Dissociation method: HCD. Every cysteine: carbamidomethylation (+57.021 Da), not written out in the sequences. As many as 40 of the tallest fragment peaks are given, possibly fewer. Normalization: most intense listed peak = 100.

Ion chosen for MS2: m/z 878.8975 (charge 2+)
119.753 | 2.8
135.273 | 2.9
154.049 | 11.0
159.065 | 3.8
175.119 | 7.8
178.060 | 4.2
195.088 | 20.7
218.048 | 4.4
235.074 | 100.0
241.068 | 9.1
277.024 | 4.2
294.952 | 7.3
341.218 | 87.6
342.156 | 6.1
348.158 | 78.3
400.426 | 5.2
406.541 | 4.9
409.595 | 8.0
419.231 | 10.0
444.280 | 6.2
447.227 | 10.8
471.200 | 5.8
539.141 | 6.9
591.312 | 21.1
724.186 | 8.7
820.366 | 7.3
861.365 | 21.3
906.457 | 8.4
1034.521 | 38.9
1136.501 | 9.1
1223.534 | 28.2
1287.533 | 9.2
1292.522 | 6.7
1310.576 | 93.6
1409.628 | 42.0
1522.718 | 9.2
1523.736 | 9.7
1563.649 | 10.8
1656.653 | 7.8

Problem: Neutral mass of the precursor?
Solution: 1755.780 Da = 2 × (m/z − 1.00728).

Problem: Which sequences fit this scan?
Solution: SM(ox)IVSSDDTVDSTIDR
Confidence: secure, 99%

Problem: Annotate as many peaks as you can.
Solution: 175.119 y1, 591.312 y5, 906.457 y8, 1136.501 y10, 1223.534 y11, 1310.576 y12, 1409.628 y13, 1522.718 y14, 235.074 b2, 348.158 b3, 447.227 b4, 419.231 a4